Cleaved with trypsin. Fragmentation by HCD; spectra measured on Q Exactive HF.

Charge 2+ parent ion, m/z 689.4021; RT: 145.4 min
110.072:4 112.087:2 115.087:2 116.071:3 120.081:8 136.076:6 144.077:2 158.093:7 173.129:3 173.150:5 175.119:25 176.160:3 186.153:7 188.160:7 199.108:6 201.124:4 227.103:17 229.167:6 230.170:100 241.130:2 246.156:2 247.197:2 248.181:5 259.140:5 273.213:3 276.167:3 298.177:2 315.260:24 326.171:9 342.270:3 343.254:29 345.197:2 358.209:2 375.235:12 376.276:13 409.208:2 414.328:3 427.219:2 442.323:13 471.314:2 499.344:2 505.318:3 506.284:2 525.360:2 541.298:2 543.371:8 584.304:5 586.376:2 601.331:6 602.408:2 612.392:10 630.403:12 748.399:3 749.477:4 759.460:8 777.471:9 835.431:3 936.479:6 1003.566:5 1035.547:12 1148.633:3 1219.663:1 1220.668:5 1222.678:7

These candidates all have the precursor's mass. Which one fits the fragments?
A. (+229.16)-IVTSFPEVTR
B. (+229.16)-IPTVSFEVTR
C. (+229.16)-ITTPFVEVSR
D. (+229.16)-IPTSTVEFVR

Candidate A. Tally of matched b and y ions: 14 for A, 7 for B, 3 for C and 3 for D.

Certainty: almost certain, 99%
Peak labels: 230.170: tag ion; 343.254: b1+; 175.119: y1+; 315.260: a1+; 227.103: internal-PE; 442.323: b2+; 630.403: b4+; 375.235: y3+; 1035.547: y9+; 612.392: b4-H2O+; 777.471: b5+; 326.171: internal-PEV; 759.460: b5-H2O+; 120.081: imm. F; 543.371: b3+; 158.093: y1-NH3+; 601.331: y5+; 936.479: y8+; 199.108: internal-PE-CO; 584.304: y5-NH3+; 1003.566: b7+; 259.140: y2-NH3+; 749.477: a5+; 201.124: internal-VT; 748.399: y6+; 414.328: a2+; 835.431: y7+; 173.129: internal-VT-CO; 276.167: y2+; 112.087: imm. R-NH3; 525.360: b3-H2O+; 358.209: y3-NH3+; 427.219: internal-PEVT; 602.408: a4+